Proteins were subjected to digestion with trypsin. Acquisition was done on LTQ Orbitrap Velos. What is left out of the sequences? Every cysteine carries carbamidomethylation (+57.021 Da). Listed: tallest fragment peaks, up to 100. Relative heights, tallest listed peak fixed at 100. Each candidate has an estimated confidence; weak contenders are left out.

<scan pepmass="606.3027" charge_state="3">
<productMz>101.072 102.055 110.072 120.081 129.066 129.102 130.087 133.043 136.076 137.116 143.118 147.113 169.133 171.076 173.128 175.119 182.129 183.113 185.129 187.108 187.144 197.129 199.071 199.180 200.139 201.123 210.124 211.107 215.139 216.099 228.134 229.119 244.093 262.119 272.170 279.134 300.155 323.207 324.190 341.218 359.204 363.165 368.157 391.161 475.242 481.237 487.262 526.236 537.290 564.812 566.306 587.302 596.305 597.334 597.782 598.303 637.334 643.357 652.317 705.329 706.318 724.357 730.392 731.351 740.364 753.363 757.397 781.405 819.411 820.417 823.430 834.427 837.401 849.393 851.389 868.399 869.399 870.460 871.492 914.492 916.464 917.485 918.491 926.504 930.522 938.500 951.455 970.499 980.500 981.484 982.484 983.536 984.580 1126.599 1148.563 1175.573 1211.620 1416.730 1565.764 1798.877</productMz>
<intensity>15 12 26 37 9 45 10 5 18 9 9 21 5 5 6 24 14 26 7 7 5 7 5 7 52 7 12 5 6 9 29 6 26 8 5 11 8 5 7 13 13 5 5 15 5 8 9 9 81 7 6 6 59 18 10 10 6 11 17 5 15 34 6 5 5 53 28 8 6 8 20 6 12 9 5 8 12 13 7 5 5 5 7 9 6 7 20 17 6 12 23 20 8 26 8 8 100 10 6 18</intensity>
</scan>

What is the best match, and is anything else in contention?
ETHLNELNITDPQHR
P(correct): 0.99

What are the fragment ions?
[(175.119, "y1 +R"), (537.290, "y4 +PQH"), (652.317, "y5 +D"), (753.363, "y6 +T"), (980.500, "y8 +NI"), (368.157, "b3 +ETH"), (481.237, "b4 +L"), (951.455, "b8"), (706.318, "b6-H2O"), (1148.563, "b10-NH3"), (102.055, "a1"), (341.218, "int. LNI"), (101.072, "imm. Q"), (110.072, "imm. H")]

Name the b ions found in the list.
b3, b4 and b8.

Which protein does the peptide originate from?
SAM and SH3 domain containing 3 (SASH3, A0A8V0YIF3), residues 314 to 328; it is shared, with other genes numbering 1.